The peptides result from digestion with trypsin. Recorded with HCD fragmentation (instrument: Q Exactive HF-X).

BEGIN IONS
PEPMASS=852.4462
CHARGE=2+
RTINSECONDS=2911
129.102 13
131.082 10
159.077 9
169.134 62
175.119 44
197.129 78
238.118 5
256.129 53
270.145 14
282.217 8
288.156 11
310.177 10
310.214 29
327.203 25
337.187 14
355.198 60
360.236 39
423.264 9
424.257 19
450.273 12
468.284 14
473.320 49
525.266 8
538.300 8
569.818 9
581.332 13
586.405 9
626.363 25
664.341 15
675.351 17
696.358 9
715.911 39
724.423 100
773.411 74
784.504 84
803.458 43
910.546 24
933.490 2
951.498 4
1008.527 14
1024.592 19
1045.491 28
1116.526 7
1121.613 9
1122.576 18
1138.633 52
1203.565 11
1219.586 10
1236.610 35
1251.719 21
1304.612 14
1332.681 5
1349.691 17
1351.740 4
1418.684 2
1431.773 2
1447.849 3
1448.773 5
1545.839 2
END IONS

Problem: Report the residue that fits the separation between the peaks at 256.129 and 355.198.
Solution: The spacing of 99.069 matches valine (V), whose residue mass is 99.068.

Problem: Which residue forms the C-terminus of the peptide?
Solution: Arginine, symbol R.

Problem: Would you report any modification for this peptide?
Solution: Yes, as follows: phosphorylation on S9.

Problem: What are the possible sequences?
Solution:
1. SAPVINNGS(+79.97)PTILGKR (0.99)

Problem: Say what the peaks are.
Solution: 131.082 is a2; 159.077 is b2; 169.134 is int PV-CO; 175.119 is y1; 197.129 is int PV; 238.118 is b3-H2O; 256.129 is b3; 310.214 is int PVI; 327.203 is a4; 337.187 is b4-H2O; 355.198 is b4; 360.236 is y3; 424.257 is int PVIN; 450.273 is b5-H2O; 468.284 is b5; 473.320 is y4; 538.300 is int PVINN; 569.818 is y11-H3PO4²⁺; 586.405 is y5; 626.363 is y12-H3PO4²⁺; 675.351 is y12²⁺; 724.423 is y14-H3PO4²⁺; 773.411 is y14²⁺; 784.504 is y7; 803.458 is precursor-H3PO4²⁺; 910.546 is y9-H3PO4; 933.490 is y8-H2O; 951.498 is y8; 1008.527 is y9; 1024.592 is y10-H3PO4; 1122.576 is y10; 1138.633 is y11-H3PO4; 1219.586 is y11-NH3; 1236.610 is y11; 1251.719 is y12-H3PO4; 1349.691 is y12; 1447.849 is y14-H3PO4; 1448.773 is y13

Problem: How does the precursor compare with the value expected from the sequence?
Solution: The calculated m/z comes out at 852.4456, for an error of +0.7 ppm.

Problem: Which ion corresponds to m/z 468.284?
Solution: At m/z 468.284: b5, corresponding to the first 5 residues (SAPVI), charge 1+.

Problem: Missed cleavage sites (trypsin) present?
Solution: Missed cleavage count: 1; located after K15.